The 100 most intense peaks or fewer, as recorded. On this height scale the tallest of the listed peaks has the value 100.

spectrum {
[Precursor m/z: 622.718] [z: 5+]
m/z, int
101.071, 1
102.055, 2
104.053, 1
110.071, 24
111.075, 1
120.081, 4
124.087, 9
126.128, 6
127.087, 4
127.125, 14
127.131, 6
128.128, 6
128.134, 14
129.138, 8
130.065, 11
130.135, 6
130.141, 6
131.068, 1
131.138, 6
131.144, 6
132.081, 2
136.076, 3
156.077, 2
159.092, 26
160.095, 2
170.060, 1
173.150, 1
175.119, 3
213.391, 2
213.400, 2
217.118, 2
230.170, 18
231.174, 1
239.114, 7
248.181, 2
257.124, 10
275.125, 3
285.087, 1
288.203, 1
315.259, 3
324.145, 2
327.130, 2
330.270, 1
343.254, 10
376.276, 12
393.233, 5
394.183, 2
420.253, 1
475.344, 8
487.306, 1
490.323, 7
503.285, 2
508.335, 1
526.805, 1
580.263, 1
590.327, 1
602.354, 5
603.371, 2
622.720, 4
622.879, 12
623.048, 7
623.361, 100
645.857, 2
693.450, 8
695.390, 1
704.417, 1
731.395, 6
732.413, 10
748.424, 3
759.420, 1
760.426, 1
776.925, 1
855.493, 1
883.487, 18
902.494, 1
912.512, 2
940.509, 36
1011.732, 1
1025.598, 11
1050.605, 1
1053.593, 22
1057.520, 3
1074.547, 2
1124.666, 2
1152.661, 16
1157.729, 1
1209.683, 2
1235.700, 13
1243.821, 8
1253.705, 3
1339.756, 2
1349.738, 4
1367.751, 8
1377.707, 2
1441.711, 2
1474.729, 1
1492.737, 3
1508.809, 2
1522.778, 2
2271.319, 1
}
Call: [TMT6plex]-YPIEHGIITNWDDM[Oxidation]EK[TMT6plex]IWHHT
Match confidence: firm
Chemical formula: C137[13C]8H211N33[15N]2O39S | Monoisotopic mass: 3108.5533 Da | Intensity explained: 41% | Bond coverage: 12 of 20 | Order not fixed by the main ion series: P2-I3, H5-I8, W11-D12, D13-M14, K16-I17, H20-T21
Ions assigned:
102.055,y1-H2O
104.053,immonium M
110.071,immonium H
111.075,immonium H M+1
126.128,reporter ion
127.125,reporter ion
127.131,reporter ion
128.128,reporter ion
128.134,reporter ion
129.138,reporter ion
130.135,reporter ion
130.141,reporter ion
131.138,reporter ion
131.144,reporter ion
136.076,immonium Y
159.092,immonium W
160.095,immonium W M+1
230.170,cleaved tag
231.174,cleaved tag M+1
239.114,y2-H2O
257.124,y2
393.233,b1
394.183,y3
580.263,y4
590.327,y7++
603.371,b3
622.720,precursor^5
704.417,a4
732.413,b4
1050.605,y6
1124.666,a8
1152.661,b8
1235.700,b9-H2O
1253.705,b9
1339.756,a10
1349.738,b10-H2O
1367.751,b10
1377.707,y9-CH4SO
1441.711,y9
1492.737,y10-CH4SO

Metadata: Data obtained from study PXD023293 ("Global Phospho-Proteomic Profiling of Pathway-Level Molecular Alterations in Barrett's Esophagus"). The sample material stems from Homo sapiens. Proteins were digested with trypsin. For these measurements the instrument was Q Exactive HF-X. Fragments with a clear isotope pattern were recalculated as singly charged ions.